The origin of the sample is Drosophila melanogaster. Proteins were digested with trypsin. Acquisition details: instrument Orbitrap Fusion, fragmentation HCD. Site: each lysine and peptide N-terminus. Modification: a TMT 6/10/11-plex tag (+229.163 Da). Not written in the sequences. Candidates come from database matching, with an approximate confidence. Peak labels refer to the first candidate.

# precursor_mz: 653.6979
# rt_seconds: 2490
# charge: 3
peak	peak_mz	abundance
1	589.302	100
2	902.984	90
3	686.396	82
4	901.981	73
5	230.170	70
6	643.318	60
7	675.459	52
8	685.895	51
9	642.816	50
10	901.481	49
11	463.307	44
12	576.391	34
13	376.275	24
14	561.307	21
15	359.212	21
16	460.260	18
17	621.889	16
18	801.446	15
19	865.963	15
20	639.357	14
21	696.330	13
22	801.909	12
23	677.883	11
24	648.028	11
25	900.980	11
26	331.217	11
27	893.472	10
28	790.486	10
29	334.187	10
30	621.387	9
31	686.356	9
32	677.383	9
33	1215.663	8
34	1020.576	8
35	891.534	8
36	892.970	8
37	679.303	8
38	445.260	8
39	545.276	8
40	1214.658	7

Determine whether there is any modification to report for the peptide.
No reportable modification.

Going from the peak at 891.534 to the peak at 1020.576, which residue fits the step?
Measured gap 129.042 versus residue mass 129.043: a match to glutamate (E).

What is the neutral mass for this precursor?
A neutral mass of 1958.072 Da follows from (m/z − 1.00728) × 3.

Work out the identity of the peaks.
376.275 = y(1), 463.307 = y(2), 576.391 = y(3), 675.459 = y(4), 790.486 = y(5), 891.534 = y(6), 1020.576 = y(7), 685.895 = y(10)(2+), 359.212 = b(1), 460.260 = b(2), 589.302 = b(3), 686.356 = b(4), 642.816 = b(9)(2+), 677.383 = y(10)-NH3(2+), 331.217 = a(1), 561.307 = a(3), 648.028 = precursor-NH3(3+), 696.330 = int(PPRETD), 230.170 = whole tag, 643.318 = b(9)(2+) iso1, 677.883 = y(10)-NH3(2+) iso1, 686.396 = y(10)(2+) iso1

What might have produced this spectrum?
ETEPPRETDVLSK
Match probability: 99%
Other possibilities: -

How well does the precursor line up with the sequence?
By calculation the m/z is 653.6981, which means an error of -0.4 ppm.

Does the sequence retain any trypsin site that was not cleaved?
1: after R6.

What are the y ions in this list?
y1, y2, y3, y4, y5, y6, y7 and y10.